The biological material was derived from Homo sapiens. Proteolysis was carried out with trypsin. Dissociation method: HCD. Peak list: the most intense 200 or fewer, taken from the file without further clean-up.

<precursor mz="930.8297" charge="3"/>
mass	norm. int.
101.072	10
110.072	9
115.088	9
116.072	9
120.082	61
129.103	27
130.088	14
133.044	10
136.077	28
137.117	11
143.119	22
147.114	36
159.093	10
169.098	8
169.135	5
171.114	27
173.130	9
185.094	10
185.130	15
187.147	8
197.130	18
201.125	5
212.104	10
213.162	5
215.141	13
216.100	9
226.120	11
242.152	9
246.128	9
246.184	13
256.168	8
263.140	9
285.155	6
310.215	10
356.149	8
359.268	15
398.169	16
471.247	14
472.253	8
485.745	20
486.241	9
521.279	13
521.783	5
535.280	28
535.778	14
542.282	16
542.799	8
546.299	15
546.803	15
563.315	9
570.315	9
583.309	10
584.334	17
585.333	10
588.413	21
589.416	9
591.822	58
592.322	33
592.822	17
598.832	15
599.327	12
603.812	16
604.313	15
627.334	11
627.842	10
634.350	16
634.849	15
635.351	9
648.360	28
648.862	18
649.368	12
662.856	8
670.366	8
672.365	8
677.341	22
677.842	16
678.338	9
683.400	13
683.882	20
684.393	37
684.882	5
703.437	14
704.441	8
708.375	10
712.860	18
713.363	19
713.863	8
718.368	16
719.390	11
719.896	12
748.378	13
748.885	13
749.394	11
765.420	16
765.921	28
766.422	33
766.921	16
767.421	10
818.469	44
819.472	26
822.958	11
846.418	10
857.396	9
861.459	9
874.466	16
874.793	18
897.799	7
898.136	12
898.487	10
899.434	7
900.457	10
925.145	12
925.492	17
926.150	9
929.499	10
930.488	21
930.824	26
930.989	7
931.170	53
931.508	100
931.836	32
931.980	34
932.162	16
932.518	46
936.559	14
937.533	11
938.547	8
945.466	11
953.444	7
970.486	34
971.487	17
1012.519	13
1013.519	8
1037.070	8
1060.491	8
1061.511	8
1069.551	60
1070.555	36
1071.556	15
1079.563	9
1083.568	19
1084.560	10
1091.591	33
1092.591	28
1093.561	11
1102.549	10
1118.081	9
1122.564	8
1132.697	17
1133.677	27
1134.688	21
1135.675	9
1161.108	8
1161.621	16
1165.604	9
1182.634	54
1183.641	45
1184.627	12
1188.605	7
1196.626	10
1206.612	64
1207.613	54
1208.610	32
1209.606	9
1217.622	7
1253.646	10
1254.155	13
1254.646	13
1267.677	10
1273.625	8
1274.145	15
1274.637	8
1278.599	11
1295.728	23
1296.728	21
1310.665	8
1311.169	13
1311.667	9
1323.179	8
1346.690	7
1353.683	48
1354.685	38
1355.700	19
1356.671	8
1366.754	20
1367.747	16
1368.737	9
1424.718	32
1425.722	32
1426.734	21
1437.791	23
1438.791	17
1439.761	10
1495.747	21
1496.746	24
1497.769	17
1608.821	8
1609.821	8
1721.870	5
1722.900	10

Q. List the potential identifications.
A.
#1 VANGQYSHLVLLAAFDC(+57.02)IDDTKLVK - 99%

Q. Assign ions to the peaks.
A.
147.114: y1+
246.184: y2+
359.268: y3+
588.413: y5+
703.437: y6+
818.469: y7+
1091.591: y9+
546.299: y9++
1206.612: y10+
603.812: y10++
1353.683: y11+
677.341: y11++
1424.718: y12+
712.860: y12++
1495.747: y13+
748.378: y13++
1608.821: y14+
861.459: y15++
1161.108: y20++
1253.646: y22++
1310.665: y23++
897.799: y24+++
171.114: b2+
285.155: b3+
857.396: b8+
970.486: b9+
485.745: b9++
1069.551: b10+
535.280: b10++
1182.634: b11+
591.822: b11++
1295.728: b12+
648.360: b12++
1366.754: b13+
683.882: b13++
1437.791: b14+
719.390: b14++
129.103: y1-H2O+
130.088: y1-NH3+
1188.605: y10-H2O+
953.444: b9-NH3+
1165.604: b11-NH3+
583.309: b11-NH3++
143.119: a2+
925.145: p-NH3+++
930.824: p+++
185.130: int. LA
213.162: int. LV
256.168: int. LAA
101.072: Imm-Q
110.072: Imm-H
120.082: Imm-F
133.044: Imm-C(cam)
136.077: Imm-Y
535.778: b10++ isotope
546.803: y9++ isotope
589.416: y5+ isotope
592.322: b11++ isotope
592.822: b11++ 2nd isotope
604.313: y10++ isotope
648.862: b12++ isotope
649.368: b12++ 2nd isotope
677.842: y11++ isotope
678.338: y11++ 2nd isotope
704.441: y6+ isotope
713.363: y12++ isotope
713.863: y12++ 2nd isotope
719.896: b14++ isotope
748.885: y13++ isotope
819.472: y7+ isotope
898.136: y24+++ isotope
971.487: b9+ isotope
1070.555: b10+ isotope
1071.556: b10+ 2nd isotope
1092.591: y9+ isotope
1183.641: b11+ isotope
1207.613: y10+ isotope
1208.610: y10+ 2nd isotope
1209.606: y10+ 3rd isotope
1254.155: y22++ isotope
1296.728: b12+ isotope
1311.169: y23++ isotope
1311.667: y23++ 2nd isotope
1354.685: y11+ isotope
1355.700: y11+ 2nd isotope
1367.747: b13+ isotope
1425.722: y12+ isotope
1426.734: y12+ 2nd isotope
1438.791: b14+ isotope
1496.746: y13+ isotope
1609.821: y14+ isotope